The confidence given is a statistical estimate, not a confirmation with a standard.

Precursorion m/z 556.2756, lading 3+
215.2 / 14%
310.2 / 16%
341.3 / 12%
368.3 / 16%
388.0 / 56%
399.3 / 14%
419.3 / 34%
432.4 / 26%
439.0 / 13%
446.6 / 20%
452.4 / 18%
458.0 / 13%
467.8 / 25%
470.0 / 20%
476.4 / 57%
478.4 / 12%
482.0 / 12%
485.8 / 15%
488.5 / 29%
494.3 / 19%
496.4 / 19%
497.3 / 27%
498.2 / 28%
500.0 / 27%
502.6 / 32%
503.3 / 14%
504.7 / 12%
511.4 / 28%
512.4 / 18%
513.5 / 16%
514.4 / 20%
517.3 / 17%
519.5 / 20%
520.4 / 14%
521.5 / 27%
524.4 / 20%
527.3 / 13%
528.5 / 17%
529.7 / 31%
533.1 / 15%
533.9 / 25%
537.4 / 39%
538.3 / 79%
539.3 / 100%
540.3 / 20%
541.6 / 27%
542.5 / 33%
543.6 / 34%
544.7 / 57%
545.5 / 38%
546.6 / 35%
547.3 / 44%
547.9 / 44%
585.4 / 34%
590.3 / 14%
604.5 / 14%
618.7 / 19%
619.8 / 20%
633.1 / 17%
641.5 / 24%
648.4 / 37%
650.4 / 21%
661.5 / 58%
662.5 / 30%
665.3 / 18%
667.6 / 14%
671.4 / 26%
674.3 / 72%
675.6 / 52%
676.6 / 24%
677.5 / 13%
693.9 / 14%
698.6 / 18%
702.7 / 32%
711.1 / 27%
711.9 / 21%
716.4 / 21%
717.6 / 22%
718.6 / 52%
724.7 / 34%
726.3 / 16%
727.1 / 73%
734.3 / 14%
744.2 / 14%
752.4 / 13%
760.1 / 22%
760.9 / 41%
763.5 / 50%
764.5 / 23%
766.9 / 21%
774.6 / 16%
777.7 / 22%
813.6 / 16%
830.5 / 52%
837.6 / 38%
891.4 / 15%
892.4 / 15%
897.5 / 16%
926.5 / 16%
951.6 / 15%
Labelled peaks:
m/z 432.4: y4
m/z 674.3: y6
m/z 837.6: y7
m/z 419.3: y7^2+
m/z 951.6: y8
m/z 476.4: y8^2+
m/z 727.1: y13^2+
m/z 777.7: y14^2+
m/z 215.2: b2
m/z 399.3: b4
m/z 514.4: b5
m/z 585.4: b6
m/z 716.4: b7
m/z 830.5: b8
m/z 760.9: b14^2+
m/z 496.4: b5-H2O
m/z 545.5: b10-H2O^2+
Top candidate: LTIADAMNYNQDAVK
P(correct): 99%
Next best: -
Mods: none
Calculated mass: 1665.8032 Da
Precursor error: +1.0 ppm
Backbone bonds with an ion: 10 of 14

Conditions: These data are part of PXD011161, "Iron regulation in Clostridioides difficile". Sample from Clostridioides difficile 050-P50-2011. Sample details: material: cells (cytoplasmic proteome); genotype: wild type; treatment: low iron; dose: 0.2 µM iron; time: exponential growth phase; medium: Clostridium difficile minimal medium (CDMM). The protein sample was treated with trypsin for digestion. The spectra come from LTQ Orbitrap Elite, and fragmentation was by CID. Fragment m/z values are accurate only to about 0.5.